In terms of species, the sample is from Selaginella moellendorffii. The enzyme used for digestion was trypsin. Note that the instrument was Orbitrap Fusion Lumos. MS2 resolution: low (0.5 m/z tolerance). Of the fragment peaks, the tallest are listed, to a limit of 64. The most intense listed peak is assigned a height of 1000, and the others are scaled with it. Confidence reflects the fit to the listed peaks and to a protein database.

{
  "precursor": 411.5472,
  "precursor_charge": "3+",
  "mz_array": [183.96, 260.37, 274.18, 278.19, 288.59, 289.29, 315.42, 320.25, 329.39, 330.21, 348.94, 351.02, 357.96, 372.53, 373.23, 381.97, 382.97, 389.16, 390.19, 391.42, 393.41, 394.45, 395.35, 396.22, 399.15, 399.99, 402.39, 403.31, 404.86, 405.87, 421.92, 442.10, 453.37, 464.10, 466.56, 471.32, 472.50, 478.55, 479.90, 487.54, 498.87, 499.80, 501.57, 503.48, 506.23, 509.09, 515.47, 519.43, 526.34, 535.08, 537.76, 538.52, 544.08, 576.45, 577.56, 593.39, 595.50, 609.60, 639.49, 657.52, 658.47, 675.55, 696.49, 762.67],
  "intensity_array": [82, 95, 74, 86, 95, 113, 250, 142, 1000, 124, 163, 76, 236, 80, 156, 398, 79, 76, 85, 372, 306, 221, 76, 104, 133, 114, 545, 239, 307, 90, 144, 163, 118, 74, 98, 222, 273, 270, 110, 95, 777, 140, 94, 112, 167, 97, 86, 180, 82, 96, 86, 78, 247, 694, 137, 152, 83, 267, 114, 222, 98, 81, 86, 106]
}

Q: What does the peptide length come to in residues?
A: 10 residues in total.

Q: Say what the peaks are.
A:
278.19 y2+ +MK
391.42 y3+ +L
519.43 y4+ +Q
576.45 y5+ +G
381.97 y6++ +W
471.32 b4+
657.52 b5+ +W
329.39 b5++
357.96 b6++ +G
421.92 b7++ +Q
478.55 b8++ +L
544.08 b9++ +M
453.37 b4-H2O+
577.56 y5+ isotope
658.47 b5+ isotope

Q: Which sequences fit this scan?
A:
* FHSVWGQLMK | high

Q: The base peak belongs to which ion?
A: m/z 329.39 is b5++: the first 5 residues (FHSVW), charge 2+.

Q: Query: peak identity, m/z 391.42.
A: The ion at m/z 391.42 is y3+, corresponding to the last 3 residues (LMK), charge 1+.

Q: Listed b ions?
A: b4, b5, b6, b7, b8 and b9.